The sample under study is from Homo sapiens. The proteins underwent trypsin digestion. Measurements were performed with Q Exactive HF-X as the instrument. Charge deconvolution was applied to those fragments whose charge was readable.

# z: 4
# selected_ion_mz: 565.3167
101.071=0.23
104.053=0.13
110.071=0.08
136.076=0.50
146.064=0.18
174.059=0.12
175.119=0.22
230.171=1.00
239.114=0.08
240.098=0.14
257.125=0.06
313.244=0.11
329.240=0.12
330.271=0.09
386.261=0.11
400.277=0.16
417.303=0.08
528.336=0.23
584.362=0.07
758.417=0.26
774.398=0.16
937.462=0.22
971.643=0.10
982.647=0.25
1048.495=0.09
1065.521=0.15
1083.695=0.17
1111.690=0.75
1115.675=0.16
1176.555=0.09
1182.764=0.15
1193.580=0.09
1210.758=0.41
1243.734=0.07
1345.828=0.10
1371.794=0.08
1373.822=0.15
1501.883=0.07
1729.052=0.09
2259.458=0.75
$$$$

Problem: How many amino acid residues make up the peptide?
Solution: 15 residues in total.

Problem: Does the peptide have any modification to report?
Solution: Yes: acetylation on the N-terminus, a TMT 6/10/11-plex tag on K5 and a TMT 6/10/11-plex tag on K8.

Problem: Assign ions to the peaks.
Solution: 175.119 -> y1 | 758.417 -> y7 | 1115.675 -> y8 | 1243.734 -> y9 | 1371.794 -> y10 | 1729.052 -> y11 | 174.059 -> b1 | 146.064 -> a1 | 101.071 -> immonium Q | 104.053 -> immonium M | 230.171 -> whole tag

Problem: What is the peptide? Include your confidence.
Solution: [+42.0106]-MNNQK[+229.1629]QQK[+229.1629]PTLSGQR
Confidence: 0.99
Other candidates: n/a